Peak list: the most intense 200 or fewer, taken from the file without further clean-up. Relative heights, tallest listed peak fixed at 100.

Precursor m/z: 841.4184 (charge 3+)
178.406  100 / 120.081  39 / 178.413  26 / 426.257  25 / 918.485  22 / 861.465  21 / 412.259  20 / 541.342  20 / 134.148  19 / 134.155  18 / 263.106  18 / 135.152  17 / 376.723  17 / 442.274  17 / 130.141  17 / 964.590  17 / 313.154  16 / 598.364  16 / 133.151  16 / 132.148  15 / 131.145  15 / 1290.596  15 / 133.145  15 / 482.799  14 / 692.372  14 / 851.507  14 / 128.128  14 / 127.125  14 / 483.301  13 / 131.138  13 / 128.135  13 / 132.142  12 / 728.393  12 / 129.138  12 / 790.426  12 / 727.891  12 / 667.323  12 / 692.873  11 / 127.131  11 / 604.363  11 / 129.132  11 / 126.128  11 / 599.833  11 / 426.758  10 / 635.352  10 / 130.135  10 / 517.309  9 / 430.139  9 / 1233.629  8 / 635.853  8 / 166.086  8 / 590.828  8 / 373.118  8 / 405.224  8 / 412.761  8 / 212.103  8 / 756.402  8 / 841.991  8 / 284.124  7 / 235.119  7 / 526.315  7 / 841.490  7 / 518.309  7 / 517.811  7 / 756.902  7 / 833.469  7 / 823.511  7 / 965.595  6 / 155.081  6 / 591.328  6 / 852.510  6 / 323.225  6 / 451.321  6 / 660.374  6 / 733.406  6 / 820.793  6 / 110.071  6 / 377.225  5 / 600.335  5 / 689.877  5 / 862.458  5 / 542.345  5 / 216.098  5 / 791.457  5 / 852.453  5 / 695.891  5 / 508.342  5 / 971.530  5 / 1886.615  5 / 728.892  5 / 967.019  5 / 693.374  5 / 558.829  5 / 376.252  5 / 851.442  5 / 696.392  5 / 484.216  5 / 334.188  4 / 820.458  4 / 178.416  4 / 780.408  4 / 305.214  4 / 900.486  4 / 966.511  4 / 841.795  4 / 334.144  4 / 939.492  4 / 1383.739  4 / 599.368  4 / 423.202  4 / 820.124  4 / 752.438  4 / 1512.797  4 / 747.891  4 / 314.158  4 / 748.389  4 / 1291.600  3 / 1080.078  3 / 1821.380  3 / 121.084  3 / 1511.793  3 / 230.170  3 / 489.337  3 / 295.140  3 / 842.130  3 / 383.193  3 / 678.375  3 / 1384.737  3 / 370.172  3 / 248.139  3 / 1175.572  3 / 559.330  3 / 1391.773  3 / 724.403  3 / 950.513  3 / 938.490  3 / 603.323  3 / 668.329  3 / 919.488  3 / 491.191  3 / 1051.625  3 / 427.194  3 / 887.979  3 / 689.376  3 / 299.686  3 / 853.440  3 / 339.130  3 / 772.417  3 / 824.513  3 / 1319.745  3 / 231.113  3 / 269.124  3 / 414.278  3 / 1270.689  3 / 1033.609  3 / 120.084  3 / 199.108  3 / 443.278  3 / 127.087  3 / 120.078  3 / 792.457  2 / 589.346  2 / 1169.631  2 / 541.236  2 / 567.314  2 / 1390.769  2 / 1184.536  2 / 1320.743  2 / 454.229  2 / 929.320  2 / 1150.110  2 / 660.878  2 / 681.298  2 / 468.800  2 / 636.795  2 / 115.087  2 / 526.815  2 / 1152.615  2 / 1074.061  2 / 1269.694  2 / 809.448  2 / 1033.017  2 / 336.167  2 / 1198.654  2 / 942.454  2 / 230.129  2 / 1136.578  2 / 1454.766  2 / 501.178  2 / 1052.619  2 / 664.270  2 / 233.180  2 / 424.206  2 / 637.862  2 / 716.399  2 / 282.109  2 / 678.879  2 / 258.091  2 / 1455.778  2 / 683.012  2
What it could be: {"(+304.21)-HVGPGVLSM(+15.99)ANAGPNTNGSQFF": "99%"}
Mods: a TMTpro tag on the N-terminus and oxidation on M9; Chemical formula: C104[13C]7H169N29[15N]2O34S; Calculated mass: 2521.2344 Da; Mass error: -0.4 ppm; Protein match: Peptidyl-prolyl cis-trans isomerase F, mitochondrial (PPIF, P30405); Location: 134-155; Protein's organism: Homo sapiens; Precursor neutral mass: 2521.233 Da; Residues the ladder does not order: P4-G5, P14-Q20
Ions assigned: 110.071 (imm(H)), 120.081 (imm(F)), 121.084 (imm(F) iso1), 126.128 (tag reporter), 127.125 (tag reporter), 127.131 (tag reporter), 128.128 (tag reporter), 128.135 (tag reporter), 129.132 (tag reporter), 129.138 (tag reporter), 130.135 (tag reporter), 130.141 (tag reporter), 131.138 (tag reporter), 131.145 (tag reporter), 132.142 (tag reporter), 132.148 (tag reporter), 133.145 (tag reporter), 133.151 (tag reporter), 134.148 (tag reporter), 134.155 (tag reporter), 135.152 (tag reporter), 166.086 (y1+), 212.103 (int(GPG)), 269.124 (int(GPN)), 299.686 (b3++), 305.214 (tag ion), 313.154 (y2+), 314.158 (y2+ iso1), 370.172 (int(GPNT)), 376.723 (b5++), 377.225 (b5++ iso1), 414.278 (a1+), 423.202 (y3-H2O+), 424.206 (y3-H2O+ iso1), 426.257 (b6++), 426.758 (b6++ iso1), 427.194 (int(PNTN)), 442.274 (b1+), 443.278 (b1+ iso1), 482.799 (b7++), 483.301 (b7++ iso1), 484.216 (int(PNTNG)), 517.309 (b8-H2O++), 517.811 (b8-H2O++ iso1), 518.309 (b8-H2O++ iso2), 526.315 (b8++), 526.815 (b8++ iso1), 541.342 (b2+), 542.345 (b2+ iso1), 590.828 (b9-H2O++), 591.328 (b9-H2O++ iso1), 598.364 (b3+), 599.368 (b3+ iso1), 599.833 (b9++), 600.335 (b9++ iso1), 635.352 (b10++), 635.853 (b10++ iso1), 681.298 (y6-H2O+), 692.372 (b11++), 692.873 (b11++ iso1), 693.374 (b11++ iso2), 727.891 (b12++), 728.393 (b12++ iso1), 728.892 (b12++ iso2), 747.891 (b13-NH3++), 748.389 (b13-NH3++ iso1), 752.438 (b5+), 756.402 (b13++), 756.902 (b13++ iso1), 823.511 (a6+), 824.513 (a6+ iso1), 851.507 (b6+), 852.510 (b6+ iso1), 853.440 (b15-NH3++), 964.590 (b7+), 965.595 (b7+ iso1), 1033.017 (b19-NH3++), 1033.609 (b8-H2O+), 1051.625 (b8+), 1052.619 (b8+ iso1), 1198.654 (b9+), 1269.694 (b10+), 1270.689 (b10+ iso1), 1319.745 (b11-CH4SO+), 1320.743 (b11-CH4SO+ iso1), 1383.739 (b11+), 1384.737 (b11+ iso1), 1390.769 (b12-CH4SO+), 1391.773 (b12-CH4SO+ iso1), 1454.766 (b12+), 1455.778 (b12+ iso1), 1511.793 (b13+), 1512.797 (b13+ iso1)

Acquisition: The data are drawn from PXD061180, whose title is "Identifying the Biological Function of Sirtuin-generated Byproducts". Sample species: Homo sapiens. Protein digestion was performed with trypsin. The fragmentation method was HCD, and the measurements were made on Orbitrap Fusion Lumos.